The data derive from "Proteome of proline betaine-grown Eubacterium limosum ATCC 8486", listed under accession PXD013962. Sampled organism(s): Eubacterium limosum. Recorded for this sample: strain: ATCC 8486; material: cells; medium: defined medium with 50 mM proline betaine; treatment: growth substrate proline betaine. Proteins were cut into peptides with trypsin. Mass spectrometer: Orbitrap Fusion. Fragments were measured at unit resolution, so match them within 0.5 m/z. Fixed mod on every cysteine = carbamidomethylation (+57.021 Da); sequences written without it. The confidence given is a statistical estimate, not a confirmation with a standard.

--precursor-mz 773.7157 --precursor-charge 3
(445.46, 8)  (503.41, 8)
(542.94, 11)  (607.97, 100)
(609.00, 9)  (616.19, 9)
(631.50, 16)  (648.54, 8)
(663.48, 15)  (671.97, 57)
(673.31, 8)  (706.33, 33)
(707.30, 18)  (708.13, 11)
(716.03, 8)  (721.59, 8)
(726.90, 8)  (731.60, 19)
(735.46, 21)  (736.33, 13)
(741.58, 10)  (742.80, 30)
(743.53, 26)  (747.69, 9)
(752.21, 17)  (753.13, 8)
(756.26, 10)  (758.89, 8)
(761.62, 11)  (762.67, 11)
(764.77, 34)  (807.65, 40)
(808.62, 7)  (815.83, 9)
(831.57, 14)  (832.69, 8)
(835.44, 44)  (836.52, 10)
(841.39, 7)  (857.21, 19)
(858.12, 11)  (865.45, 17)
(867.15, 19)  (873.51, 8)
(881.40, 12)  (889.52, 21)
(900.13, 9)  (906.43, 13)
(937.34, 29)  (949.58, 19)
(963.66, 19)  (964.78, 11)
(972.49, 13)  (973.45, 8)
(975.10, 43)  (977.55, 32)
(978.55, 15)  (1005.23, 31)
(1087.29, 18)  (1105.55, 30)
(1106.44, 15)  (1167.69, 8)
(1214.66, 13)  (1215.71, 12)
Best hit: GFTDWVEAAQPDILCLQEVK, probability 99%
Modifications: only the fixed ones
Monoisotopic mass: 2318.1253 Da
Matched intensity: 47%
Bond coverage: 9 of 19
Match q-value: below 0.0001
Precursor neutral mass: 2318.125 Da
Ions assigned:
(445.46, 8)(y7++)  (503.41, 8)(y4+)
(542.94, 11)(unassigned)  (607.97, 100)(y10++)
(609.00, 9)(unassigned)  (616.19, 9)(unassigned)
(631.50, 16)(unassigned)  (648.54, 8)(unassigned)
(663.48, 15)(unassigned)  (671.97, 57)(y11++)
(673.31, 8)(unassigned)  (706.33, 33)(b6+)
(707.30, 18)(b6+ iso1)  (708.13, 11)(unassigned)
(716.03, 8)(b13++)  (721.59, 8)(unassigned)
(726.90, 8)(unassigned)  (731.60, 19)(unassigned)
(735.46, 21)(unassigned)  (736.33, 13)(unassigned)
(741.58, 10)(unassigned)  (742.80, 30)(y13++)
(743.53, 26)(unassigned)  (747.69, 9)(unassigned)
(752.21, 17)(unassigned)  (753.13, 8)(unassigned)
(756.26, 10)(unassigned)  (758.89, 8)(unassigned)
(761.62, 11)(unassigned)  (762.67, 11)(unassigned)
(764.77, 34)(unassigned)  (807.65, 40)(y14++)
(808.62, 7)(unassigned)  (815.83, 9)(unassigned)
(831.57, 14)(unassigned)  (832.69, 8)(unassigned)
(835.44, 44)(b7+)  (836.52, 10)(b7+ iso1)
(841.39, 7)(unassigned)  (857.21, 19)(y15++)
(858.12, 11)(unassigned)  (865.45, 17)(unassigned)
(867.15, 19)(unassigned)  (873.51, 8)(unassigned)
(881.40, 12)(unassigned)  (889.52, 21)(y7+)
(900.13, 9)(b16-H2O++)  (906.43, 13)(b8+)
(937.34, 29)(unassigned)  (949.58, 19)(unassigned)
(963.66, 19)(unassigned)  (964.78, 11)(unassigned)
(972.49, 13)(unassigned)  (973.45, 8)(unassigned)
(975.10, 43)(unassigned)  (977.55, 32)(b9+)
(978.55, 15)(b9+ iso1)  (1005.23, 31)(unassigned)
(1087.29, 18)(b19++)  (1105.55, 30)(b10+)
(1106.44, 15)(b10+ iso1)  (1167.69, 8)(unassigned)
(1214.66, 13)(y10+)  (1215.71, 12)(unassigned)